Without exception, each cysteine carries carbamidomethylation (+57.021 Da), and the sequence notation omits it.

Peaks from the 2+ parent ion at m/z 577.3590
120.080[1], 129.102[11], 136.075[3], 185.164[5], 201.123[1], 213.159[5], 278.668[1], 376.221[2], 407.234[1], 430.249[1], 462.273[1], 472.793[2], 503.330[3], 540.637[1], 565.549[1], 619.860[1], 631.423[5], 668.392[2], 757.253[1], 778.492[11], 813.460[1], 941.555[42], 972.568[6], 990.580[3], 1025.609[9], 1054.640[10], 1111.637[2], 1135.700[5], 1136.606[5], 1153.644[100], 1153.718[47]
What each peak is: 120.08 imm F, 129.10 y_1-18, 136.08 imm Y, 185.16 a_2, 213.16 b_2, 376.22 b_3, 462.27 y_7-18^2, 503.33 y_4, 631.42 y_5, 778.49 y_6, 941.56 y_7, 990.58 b_8-17, 1054.64 y_8
Proposed sequence: VLYFKLRSK
Certainty: near certain, 99%
PTMs: none | Precursor mass error: +1.3 ppm | Bond coverage: 5 of 8 | Protein match: ATP synthase F(0) complex subunit k, mitochondrial (ATP5MK, Q96IX5) | Organism: Homo sapiens | Observed mass: 1152.703 Da | Residues whose order the peaks leave open: L6-K9

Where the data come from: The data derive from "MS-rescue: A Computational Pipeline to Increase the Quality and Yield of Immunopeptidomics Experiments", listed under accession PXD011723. Source organism: Homo sapiens. Immunopeptidomics of the Jurkat T-cell leukemia line, in which HLA class I peptides were isolated after cell lysis with different detergents at concentrations above or below their critical micelle concentration. The data serve to test a computational pipeline that refines peptide-spectrum assignment using the HLA allele binding specificities of the cell line. No protease was used to prepare these peptides. The spectra were recorded on Orbitrap Fusion Lumos.